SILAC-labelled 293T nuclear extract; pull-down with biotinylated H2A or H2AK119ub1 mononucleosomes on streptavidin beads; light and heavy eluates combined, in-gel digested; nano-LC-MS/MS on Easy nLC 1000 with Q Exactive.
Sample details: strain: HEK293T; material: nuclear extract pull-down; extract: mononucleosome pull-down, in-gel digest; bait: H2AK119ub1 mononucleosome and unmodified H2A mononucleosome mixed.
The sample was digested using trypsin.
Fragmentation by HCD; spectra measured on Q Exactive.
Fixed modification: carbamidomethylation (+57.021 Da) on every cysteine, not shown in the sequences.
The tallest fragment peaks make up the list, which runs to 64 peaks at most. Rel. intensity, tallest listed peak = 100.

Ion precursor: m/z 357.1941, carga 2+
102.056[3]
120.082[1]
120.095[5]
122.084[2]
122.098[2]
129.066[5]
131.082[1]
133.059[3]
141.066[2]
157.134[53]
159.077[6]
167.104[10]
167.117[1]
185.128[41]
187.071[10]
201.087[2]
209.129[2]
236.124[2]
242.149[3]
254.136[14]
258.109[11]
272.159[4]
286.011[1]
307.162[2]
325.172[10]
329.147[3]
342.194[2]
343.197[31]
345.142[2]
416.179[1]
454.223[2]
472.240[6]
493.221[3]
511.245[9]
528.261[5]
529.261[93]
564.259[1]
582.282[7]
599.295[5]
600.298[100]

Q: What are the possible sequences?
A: IAGEASR(+10.01)
Probability correct: 0.99

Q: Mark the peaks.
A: 272.159 [y2], 343.197 [y3], 472.240 [y4], 600.298 [y6], 185.128 [b2], 242.149 [b3], 529.261 [b6], 454.223 [y4-18], 582.282 [y6-18], 167.117 [b2-18], 511.245 [b6-18], 157.134 [a2], 129.066 [internal AG], 131.082 [internal AS-28], 141.066 [internal AS-18], 159.077 [internal AS], 187.071 [internal GE], 201.087 [internal EA], 258.109 [internal AGE], 329.147 [internal AGEA], 345.142 [internal GEAS], 102.056 [imm. E]

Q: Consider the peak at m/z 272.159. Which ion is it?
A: The peak at m/z 272.159 comes from y2, that is, the last 2 residues (SR), charge 1+.

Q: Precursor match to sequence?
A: Compared with the calculated m/z (357.1944), the error amounts to -0.9 ppm.